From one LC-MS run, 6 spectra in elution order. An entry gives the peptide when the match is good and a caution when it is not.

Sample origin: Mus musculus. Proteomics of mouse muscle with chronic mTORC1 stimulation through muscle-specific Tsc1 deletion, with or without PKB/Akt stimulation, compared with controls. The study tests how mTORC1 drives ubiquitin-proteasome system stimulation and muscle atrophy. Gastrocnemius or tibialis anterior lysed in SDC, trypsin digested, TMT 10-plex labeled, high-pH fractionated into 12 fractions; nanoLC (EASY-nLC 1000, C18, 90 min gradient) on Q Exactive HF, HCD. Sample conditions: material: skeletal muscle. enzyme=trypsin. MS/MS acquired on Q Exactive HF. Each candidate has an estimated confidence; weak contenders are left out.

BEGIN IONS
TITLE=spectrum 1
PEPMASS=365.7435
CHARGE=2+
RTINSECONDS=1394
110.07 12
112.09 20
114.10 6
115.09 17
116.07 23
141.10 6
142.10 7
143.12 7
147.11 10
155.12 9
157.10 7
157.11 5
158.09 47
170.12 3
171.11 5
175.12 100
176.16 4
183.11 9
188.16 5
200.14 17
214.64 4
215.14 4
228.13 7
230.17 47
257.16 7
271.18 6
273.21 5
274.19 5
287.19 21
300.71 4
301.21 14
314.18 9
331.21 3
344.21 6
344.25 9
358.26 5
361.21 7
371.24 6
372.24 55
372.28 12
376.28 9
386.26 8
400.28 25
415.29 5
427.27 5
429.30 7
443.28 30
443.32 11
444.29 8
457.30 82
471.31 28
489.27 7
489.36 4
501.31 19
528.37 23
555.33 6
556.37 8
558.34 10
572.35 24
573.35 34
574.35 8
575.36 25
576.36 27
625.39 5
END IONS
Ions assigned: no ion series assigned
Candidate: unassigned
Measured neutral mass: 729.472 Da

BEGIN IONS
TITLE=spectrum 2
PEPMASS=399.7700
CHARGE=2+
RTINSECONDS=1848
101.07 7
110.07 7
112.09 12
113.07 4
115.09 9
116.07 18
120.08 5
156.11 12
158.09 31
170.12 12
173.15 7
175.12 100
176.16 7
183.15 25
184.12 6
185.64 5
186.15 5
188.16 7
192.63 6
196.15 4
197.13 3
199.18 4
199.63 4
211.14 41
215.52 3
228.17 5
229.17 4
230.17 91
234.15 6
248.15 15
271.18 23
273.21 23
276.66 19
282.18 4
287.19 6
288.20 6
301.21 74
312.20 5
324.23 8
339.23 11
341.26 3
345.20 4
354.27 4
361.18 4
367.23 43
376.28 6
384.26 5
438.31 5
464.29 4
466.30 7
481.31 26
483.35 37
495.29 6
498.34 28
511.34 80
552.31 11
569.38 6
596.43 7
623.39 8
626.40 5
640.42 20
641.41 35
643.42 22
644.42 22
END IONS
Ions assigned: no ion series assigned
Candidate: no confident match
Measured neutral mass: 797.525 Da

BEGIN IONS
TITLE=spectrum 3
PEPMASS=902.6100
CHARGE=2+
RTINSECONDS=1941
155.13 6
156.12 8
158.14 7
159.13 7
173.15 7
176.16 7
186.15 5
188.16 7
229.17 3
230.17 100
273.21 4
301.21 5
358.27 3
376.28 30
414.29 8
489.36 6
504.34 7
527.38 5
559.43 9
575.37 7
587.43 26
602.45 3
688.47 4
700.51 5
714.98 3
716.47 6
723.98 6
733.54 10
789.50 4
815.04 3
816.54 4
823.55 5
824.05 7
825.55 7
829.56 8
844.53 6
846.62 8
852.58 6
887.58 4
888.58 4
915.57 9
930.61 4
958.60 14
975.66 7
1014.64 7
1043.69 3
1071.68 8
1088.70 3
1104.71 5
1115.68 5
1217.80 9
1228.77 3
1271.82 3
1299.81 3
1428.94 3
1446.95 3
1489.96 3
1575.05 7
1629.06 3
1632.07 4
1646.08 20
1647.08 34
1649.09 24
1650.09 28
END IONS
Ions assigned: 376.28 (y1 +K[+229.1629]) | 733.54 (y2 +K[+229.1629]) | 846.62 (y3 +I) | 975.66 (y4 +E) | 1104.71 (y5 +E) | 1217.80 (y6 +L) | 587.43 (b1 +[+229.1629]-K[+229.1629]) | 700.51 (b2 +L) | 829.56 (b3 +E) | 958.60 (b4 +E) | 1071.68 (b5 +I) | 1428.94 (b6 +K[+229.1629]) | 714.98 (b6^2) | 358.27 (y1-H2O) | 559.43 (a1) | 930.61 (a4) | 1043.69 (a5) | 230.17 (whole tag)
Candidate: [+229.1629]-K[+229.1629]LEEIK[+229.1629]K[+229.1629] (possible); else [+229.1629]-K[+229.1629]IEELK[+229.1629]K[+229.1629] (possible); else [+229.1629]-LK[+229.1629]EELK[+229.1629]K[+229.1629] (unlikely)
Measured neutral mass: 1803.205 Da

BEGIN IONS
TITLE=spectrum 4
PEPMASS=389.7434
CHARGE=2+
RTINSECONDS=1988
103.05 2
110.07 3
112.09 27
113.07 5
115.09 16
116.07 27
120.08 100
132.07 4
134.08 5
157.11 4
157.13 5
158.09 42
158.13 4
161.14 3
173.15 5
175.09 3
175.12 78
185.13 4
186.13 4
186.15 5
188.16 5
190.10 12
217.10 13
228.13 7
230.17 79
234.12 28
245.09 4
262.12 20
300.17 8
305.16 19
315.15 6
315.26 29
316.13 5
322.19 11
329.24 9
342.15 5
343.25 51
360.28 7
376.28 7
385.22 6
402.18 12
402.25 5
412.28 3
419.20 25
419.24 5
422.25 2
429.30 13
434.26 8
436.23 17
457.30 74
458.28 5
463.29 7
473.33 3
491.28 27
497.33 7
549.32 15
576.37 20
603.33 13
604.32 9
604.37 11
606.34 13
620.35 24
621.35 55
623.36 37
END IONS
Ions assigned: no ion series assigned
Candidate: unassigned
Measured neutral mass: 777.472 Da

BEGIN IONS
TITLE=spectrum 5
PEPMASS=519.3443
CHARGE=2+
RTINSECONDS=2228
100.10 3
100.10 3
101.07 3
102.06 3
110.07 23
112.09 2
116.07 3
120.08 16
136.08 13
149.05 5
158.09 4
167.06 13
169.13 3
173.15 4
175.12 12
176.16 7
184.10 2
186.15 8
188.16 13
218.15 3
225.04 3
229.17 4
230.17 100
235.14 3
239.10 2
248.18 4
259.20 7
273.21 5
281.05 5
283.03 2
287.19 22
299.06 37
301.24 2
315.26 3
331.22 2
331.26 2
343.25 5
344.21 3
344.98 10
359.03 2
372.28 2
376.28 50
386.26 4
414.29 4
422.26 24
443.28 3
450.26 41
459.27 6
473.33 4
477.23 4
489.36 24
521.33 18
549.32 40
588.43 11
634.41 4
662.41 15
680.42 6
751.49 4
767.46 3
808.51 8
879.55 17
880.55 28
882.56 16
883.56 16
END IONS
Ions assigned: no ion series assigned
Candidate: unassigned
Measured neutral mass: 1036.674 Da

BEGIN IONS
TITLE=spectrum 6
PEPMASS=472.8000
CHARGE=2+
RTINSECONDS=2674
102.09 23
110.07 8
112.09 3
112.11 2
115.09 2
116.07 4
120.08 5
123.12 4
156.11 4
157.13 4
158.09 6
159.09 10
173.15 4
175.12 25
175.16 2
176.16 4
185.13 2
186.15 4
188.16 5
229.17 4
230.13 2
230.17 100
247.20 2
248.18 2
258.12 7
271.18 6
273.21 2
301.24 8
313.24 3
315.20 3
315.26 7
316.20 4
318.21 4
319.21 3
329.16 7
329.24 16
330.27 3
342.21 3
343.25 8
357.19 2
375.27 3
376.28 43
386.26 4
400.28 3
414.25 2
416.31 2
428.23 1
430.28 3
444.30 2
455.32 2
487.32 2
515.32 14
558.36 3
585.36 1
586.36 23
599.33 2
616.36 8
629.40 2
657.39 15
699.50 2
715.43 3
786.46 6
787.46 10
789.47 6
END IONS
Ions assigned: no ion series assigned
Candidate: no reliable match
Measured neutral mass: 943.585 Da